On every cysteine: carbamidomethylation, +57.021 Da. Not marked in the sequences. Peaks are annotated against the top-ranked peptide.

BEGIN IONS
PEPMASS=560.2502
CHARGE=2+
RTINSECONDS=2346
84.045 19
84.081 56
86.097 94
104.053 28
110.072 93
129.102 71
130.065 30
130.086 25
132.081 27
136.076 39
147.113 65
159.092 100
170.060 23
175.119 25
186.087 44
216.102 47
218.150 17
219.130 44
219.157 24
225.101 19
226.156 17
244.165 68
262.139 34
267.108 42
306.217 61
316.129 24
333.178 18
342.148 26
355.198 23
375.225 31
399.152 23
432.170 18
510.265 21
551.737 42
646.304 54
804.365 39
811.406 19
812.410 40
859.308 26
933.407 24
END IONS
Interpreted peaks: {"imm E-H2O": 84.05, "imm K-NH3": 84.08, "imm M": 104.05, "imm H": 110.07, "y1-H2O": 129.10, "y1-NH3": 130.09, "imm Y": 136.08, "y1": 147.11, "imm W": 159.09, "y2-H2O": 226.16, "y2": 244.17, "b2": 316.13, "y3-H2O": 355.20, "internal-YMH": 432.17, "y4": 510.27, "precursor-NH3 2+": 551.74, "y6": 804.37, "y7": 933.41}
Peptide matches:
- WEYMHEPK (99%)
Chemical formula: C52H70N12O14S
Error: +0.3 ppm
Intensity explained: 50%
Protein match: Oxygen-dependent coproporphyrinogen-III oxidase (Coprox, Q9V3D2)
Position in protein: 364-371
Species: Drosophila melanogaster
Order not fixed by the main ion series: Y3-M4, H5-E6

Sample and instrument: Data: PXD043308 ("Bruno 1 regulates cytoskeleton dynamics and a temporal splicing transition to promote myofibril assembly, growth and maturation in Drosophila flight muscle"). The sample material stems from Drosophila melanogaster. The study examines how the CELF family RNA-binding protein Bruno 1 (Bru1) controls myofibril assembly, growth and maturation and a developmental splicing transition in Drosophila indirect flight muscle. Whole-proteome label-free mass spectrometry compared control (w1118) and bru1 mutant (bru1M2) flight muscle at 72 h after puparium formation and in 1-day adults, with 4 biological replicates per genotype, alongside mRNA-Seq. Sample details: material: flight muscle. Digest: trypsin. Instrument: Q Exactive HF; fragmentation: HCD.